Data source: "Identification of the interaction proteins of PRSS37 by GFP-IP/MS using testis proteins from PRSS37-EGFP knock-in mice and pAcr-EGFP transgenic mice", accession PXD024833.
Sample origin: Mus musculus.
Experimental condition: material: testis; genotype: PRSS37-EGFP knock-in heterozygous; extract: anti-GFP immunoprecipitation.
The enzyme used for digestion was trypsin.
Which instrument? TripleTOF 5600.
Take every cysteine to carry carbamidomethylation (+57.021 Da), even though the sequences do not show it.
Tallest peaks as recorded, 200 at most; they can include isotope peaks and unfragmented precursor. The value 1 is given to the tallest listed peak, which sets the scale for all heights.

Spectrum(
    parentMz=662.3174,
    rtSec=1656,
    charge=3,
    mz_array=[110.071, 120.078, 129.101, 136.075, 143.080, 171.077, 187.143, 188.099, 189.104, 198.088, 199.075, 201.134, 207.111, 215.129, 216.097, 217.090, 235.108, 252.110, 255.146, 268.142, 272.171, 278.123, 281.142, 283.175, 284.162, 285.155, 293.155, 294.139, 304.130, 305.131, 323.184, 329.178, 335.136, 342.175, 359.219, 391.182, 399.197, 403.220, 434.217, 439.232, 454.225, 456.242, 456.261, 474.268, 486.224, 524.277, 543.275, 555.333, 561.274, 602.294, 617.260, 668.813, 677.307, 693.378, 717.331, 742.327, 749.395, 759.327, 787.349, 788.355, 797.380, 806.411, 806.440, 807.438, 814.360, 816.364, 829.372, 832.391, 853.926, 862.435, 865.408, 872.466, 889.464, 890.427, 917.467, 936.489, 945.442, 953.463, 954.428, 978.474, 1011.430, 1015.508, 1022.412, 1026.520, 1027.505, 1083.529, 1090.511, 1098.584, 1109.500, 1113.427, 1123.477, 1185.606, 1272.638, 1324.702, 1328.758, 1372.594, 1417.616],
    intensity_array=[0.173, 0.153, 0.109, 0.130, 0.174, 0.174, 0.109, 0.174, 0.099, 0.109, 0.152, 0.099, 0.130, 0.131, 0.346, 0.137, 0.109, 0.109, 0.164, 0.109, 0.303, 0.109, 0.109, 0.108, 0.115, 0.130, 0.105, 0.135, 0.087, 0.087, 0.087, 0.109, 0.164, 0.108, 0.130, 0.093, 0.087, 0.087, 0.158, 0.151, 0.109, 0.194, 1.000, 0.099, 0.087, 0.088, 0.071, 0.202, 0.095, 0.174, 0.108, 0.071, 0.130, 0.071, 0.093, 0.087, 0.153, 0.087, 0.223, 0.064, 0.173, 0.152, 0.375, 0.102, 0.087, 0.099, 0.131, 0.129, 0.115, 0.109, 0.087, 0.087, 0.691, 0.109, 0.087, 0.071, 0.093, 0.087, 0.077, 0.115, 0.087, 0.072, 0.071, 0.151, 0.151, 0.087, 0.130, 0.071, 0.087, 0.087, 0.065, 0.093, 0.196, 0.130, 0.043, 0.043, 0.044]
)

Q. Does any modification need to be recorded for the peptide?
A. The answer is yes: oxidation on M11.

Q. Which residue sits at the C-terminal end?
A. R, that is, arginine.

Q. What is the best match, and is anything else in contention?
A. NTLSSFSSAHM(ox)GGHVPSPR, high, 99%

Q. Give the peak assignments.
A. 110.071: imm(H) | 120.078: imm(F) | 188.099: a2+ | 198.088: b2-H2O+ | 199.075: b2-NH3+ | 216.097: b2+ | 252.110: internal GGH | 255.146: y2-NH3+ | 272.171: y2+ | 284.162: internal VPS | 329.178: b3+ | 342.175: y3-NH3+ | 439.232: y4-NH3+ | 456.261: y4+ | 486.224: b5-NH3+ | 555.333: y5+ | 749.395: y7+ | 806.440: y8+ | 807.438: y8+ iso1 | 889.464: y9-CH4SO+ | 953.463: y9+ | 1026.520: y10-CH4SO+ | 1090.511: y10+